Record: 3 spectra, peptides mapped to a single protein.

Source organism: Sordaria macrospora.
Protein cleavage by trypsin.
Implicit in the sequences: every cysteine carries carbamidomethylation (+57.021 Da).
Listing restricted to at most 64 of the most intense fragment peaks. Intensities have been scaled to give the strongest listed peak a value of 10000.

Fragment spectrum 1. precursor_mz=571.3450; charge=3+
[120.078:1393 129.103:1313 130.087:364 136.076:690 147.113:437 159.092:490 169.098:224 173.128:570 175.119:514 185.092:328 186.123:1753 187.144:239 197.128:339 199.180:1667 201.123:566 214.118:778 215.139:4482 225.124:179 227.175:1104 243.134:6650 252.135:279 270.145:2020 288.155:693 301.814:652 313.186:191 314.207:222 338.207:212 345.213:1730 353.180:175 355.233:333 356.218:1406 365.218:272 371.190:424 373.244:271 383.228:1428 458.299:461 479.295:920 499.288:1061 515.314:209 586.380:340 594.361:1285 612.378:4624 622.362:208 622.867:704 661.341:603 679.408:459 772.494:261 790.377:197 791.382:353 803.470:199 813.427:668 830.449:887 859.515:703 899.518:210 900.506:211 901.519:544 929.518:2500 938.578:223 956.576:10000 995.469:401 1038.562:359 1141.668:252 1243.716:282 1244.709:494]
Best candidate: LEIISSIPSSVKIPTK
Estimated probability: 99%
Annotation: 147.11 (y(1)) | 345.21 (y(3)) | 458.30 (y(4)) | 772.49 (y(7)) | 859.52 (y(8)) | 956.58 (y(9)) | 1243.72 (y(12)) | 622.36 (y(12)++) | 243.13 (b(2)) | 356.22 (b(3)) | 129.10 (y(1)-H2O) | 130.09 (y(1)-NH3) | 225.12 (b(2)-H2O) | 338.21 (b(3)-H2O) | 215.14 (a(2)) | 173.13 (int IS-CO) | 185.09 (int PS) | 199.18 (int II-CO) | 201.12 (int IS) | 227.18 (int II) | 270.15 (int ISS-H2O) | 288.16 (int ISS) | 314.21 (int IIS) | 371.19 (int PSSV) | 499.29 (int PSSVK)

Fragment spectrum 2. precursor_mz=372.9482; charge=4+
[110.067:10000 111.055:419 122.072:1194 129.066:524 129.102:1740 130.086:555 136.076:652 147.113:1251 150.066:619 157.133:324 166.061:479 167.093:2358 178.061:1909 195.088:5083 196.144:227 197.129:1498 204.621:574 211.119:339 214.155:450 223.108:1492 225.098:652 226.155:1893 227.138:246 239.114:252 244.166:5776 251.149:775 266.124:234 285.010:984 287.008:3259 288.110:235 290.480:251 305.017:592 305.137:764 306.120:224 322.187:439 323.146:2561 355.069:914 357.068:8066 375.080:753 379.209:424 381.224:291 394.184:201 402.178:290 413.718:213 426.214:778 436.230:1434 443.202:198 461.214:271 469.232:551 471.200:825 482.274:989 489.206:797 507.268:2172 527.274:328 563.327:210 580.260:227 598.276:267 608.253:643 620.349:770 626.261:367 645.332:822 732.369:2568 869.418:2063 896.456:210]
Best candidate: GHQIALHSYTHPK
Estimated probability: 99%
Annotation: 147.11 (y(1)) | 244.17 (y(2)) | 381.22 (y(3)) | 482.27 (y(4)) | 645.33 (y(5)) | 732.37 (y(6)) | 869.42 (y(7)) | 290.48 (y(7)+++) | 527.27 (y(9)++) | 195.09 (b(2)) | 323.15 (b(3)) | 436.23 (b(4)) | 507.27 (b(5)) | 620.35 (b(6)) | 379.21 (b(7)++) | 129.10 (y(1)-H2O) | 130.09 (y(1)-NH3) | 226.16 (y(2)-H2O) | 227.14 (y(2)-NH3) | 426.21 (y(7)-H2O++) | 305.14 (b(3)-H2O) | 306.12 (b(3)-NH3) | 413.72 (b(8)-H2O++) | 167.09 (a(2)) | 211.12 (int TH-CO) | 225.10 (int HS) | 239.11 (int TH) | 251.15 (int LH) | 266.12 (int HQ) | 322.19 (int ALH) | 402.18 (int YTH) | 136.08 (imm(Y))

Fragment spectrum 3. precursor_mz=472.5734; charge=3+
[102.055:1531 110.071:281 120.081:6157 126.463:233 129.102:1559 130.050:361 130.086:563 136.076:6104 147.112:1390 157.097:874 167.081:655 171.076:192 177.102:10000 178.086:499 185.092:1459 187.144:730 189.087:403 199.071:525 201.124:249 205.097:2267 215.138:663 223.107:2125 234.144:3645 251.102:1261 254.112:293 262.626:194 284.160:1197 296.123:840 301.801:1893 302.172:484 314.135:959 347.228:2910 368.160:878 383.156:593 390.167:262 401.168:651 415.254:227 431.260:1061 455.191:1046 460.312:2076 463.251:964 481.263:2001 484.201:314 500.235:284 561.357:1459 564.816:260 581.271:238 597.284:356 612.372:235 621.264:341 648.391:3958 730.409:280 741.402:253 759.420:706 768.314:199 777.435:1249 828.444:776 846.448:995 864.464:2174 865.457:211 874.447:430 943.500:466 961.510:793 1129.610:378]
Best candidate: GFYSPSESTIISK
Estimated probability: 99%
Annotation: 147.11 (y(1)) | 234.14 (y(2)) | 347.23 (y(3)) | 460.31 (y(4)) | 561.36 (y(5)) | 648.39 (y(6)) | 777.44 (y(7)) | 864.46 (y(8)) | 961.51 (y(9)) | 481.26 (y(9)++) | 205.10 (b(2)) | 368.16 (b(3)) | 455.19 (b(4)) | 768.31 (b(7)) | 129.10 (y(1)-H2O) | 130.09 (y(1)-NH3) | 759.42 (y(7)-H2O) | 846.45 (y(8)-H2O) | 943.50 (y(9)-H2O) | 621.26 (b(6)-H2O) | 177.10 (a(2)) | 157.10 (int SP-CO) | 167.08 (int SP-H2O) | 171.08 (int ST-H2O) | 185.09 (int SP) | 187.14 (int TI-CO) | 189.09 (int ST) | 201.12 (int IS) | 215.14 (int TI) | 223.11 (int YS-CO) | 251.10 (int YS) | 284.16 (int STI-H2O) | 296.12 (int PSE-H2O) | 302.17 (int STI) | 314.14 (int PSE) | 401.17 (int SPSE) | 415.25 (int STII) | 102.06 (imm(E)) | 120.08 (imm(F)) | 136.08 (imm(Y))

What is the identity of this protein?
NodB homology domain-containing protein (SMACR_07191, A0A8S8ZTM7).

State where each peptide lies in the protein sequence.
GFYSPSESTIISK (550-562), LEIISSIPSSVKIPTK (563-578), GHQIALHSYTHPK (647-659).

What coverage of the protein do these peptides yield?
Out of 798 residues, 42; that is 5%.